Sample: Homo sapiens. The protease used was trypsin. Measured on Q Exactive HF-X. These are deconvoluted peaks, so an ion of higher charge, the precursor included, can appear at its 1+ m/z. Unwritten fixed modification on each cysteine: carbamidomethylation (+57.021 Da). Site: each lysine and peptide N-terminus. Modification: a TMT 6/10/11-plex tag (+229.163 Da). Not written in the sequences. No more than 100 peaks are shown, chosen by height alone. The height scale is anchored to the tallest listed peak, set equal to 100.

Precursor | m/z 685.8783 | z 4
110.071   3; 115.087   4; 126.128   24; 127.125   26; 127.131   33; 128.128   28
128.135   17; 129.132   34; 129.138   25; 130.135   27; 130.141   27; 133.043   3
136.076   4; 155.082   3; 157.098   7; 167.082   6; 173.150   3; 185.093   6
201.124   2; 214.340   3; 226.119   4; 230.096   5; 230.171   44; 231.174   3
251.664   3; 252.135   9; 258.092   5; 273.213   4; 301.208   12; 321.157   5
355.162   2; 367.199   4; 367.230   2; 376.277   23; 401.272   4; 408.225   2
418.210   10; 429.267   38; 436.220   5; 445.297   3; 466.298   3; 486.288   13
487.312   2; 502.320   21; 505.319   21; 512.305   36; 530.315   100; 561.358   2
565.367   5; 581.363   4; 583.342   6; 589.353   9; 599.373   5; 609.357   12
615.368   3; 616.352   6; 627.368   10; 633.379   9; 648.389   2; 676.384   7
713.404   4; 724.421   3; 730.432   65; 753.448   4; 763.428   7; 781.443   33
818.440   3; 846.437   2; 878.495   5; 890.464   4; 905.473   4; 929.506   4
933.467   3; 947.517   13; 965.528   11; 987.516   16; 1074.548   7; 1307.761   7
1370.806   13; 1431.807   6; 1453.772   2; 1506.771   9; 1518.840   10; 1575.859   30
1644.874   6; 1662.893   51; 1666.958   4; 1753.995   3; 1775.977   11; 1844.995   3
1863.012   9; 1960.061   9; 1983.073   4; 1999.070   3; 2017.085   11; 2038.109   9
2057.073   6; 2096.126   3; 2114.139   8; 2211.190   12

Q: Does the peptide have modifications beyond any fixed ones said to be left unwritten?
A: No reportable modification.

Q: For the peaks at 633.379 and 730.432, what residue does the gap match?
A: Gap: 97.053 | Match: proline (P) | Residue mass: 97.053

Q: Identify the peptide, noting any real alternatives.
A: AQTPPGPSLSGSKSPCPQEK
ID confidence: 99%

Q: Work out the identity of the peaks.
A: reporter ion (126.128), reporter ion (127.125), reporter ion (127.131), reporter ion (128.128), reporter ion (128.135), reporter ion (129.132), reporter ion (129.138), reporter ion (130.135), reporter ion (130.141), immonium C(cam) (133.043), internal PG (155.082), internal PS-28 (157.098), internal PS-18 (167.082), internal PS (185.093), internal SL (201.124), internal PQ (226.119), internal PC-28 (230.096), tag ion (230.171), tag ion+i (231.174), internal PPG (252.135), internal PC (258.092), a1 (273.213), b1 (301.208), internal PQE (355.162), y1 (376.277), a2 (401.272), b2 (429.267), internal PPGPS (436.220), internal SK (445.297), y2-18 (487.312), a3 (502.320), y2 (505.319), b3-18 (512.305), b3 (530.315), internal SGSK (589.353), a4 (599.373), b4-18 (609.357), y3-18 (615.368), y3-17 (616.352), b4 (627.368), y3 (633.379), y4-17 (713.404), b5 (724.421), y4 (730.432), a6 (753.448), b6-18 (763.428), b6 (781.443), b7 (878.495), y5 (890.464), b8-18 (947.517), b8 (965.528), y6 (987.516), y7 (1074.548), y8 (1431.807), y9 (1518.840), y10 (1575.859), y11-18 (1644.874), y11 (1662.893), b13 (1666.958), b14 (1753.995), y12 (1775.977), y13-18 (1844.995), y13 (1863.012), y14 (1960.061), y15-18 (1999.070), y15 (2017.085), y16-18 (2096.126), y16 (2114.139), y17 (2211.190)

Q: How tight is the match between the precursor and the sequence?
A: Theory gives m/z 685.8781; the error is then +0.3 ppm.

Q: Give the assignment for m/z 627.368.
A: The peak at m/z 627.368 belongs to b4, i.e. the first 4 residues (AQTP), charge 1+.

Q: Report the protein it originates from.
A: Serine/arginine repetitive matrix protein 2 (SRRM2, Q9UQ35), residues 1001 to 1020.